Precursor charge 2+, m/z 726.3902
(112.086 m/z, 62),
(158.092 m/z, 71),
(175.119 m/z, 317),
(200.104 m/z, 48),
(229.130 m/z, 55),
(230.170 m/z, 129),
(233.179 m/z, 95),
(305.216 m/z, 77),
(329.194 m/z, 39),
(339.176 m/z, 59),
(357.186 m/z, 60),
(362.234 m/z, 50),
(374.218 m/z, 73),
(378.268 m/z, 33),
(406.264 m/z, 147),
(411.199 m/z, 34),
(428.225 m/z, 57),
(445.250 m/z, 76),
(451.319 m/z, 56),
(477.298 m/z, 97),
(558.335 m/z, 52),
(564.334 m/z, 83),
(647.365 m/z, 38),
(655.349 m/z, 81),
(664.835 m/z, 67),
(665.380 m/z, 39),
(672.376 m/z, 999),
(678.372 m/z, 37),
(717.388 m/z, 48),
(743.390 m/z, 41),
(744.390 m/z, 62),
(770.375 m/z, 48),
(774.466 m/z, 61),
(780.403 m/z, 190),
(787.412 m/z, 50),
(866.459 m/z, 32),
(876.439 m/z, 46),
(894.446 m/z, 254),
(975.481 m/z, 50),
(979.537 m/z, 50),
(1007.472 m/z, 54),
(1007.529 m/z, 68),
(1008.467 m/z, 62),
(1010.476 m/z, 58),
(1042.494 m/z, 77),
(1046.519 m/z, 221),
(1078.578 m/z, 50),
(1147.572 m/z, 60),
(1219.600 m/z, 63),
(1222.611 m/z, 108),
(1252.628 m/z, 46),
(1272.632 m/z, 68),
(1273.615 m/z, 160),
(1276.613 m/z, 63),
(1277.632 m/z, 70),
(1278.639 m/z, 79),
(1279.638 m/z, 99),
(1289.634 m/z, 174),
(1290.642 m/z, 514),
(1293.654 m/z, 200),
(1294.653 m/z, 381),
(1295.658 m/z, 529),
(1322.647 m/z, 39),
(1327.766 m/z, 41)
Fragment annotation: y1 +R = 175.12 | y3 +QA = 374.22 | y4 +A = 445.25 | y5 +I = 558.34 | y6 +N = 672.38 | y7 +N[Deamidated] = 787.41 | y9 +ST = 975.48 | y10 +A = 1046.52 | b1 +[TMTpro]-T = 406.26 | b2 +A = 477.30 | b3 +S = 564.33 | b4 +T = 665.38 | b5 +N[Deamidated] = 780.40 | b6 +N = 894.45 | b7 +I = 1007.53 | b8 +A = 1078.58 | y1-NH3 = 158.09 | y2-NH3 = 229.13 | y3-NH3 = 357.19 | y4-NH3 = 428.23 | y6-NH3 = 655.35 | y7-NH3 = 770.38 | b4-H2O = 647.37 | b6-H2O = 876.44 | a1 = 378.27 | a7 = 979.54 | parent-H2O++ = 717.39 | int(AQ) = 200.10 | R-NH3 immonium = 112.09 | intact tag = 305.22
Possible peptides:
- [TMTpro]-TASTN[Deamidated]NIAQAR | 99%
Mods: a TMTpro tag on the N-terminus and deamidation on N5; Formula: C53[13C]7H103N17[15N]2O22; Precursor mass error: -2.9 ppm; Matched intensity: 49%; Cleavages seen: 9 of 10; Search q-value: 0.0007; Protein: Guanine nucleotide-binding protein G(I)/G(S)/G(O) subunit gamma-12 (GNG12, Q9UBI6); Protein's organism: Homo sapiens; Stretches of unproven order: Q9-A10

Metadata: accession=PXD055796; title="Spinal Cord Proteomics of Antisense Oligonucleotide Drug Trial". Sample: Homo sapiens. Experimental condition: run type: fraction series; material: spinal cord tissue; extract: high-pH reversed-phase peptide fraction; fraction: 54. For digestion, trypsin was used. Fragmentation was carried out by HCD, with Orbitrap Astral as the instrument.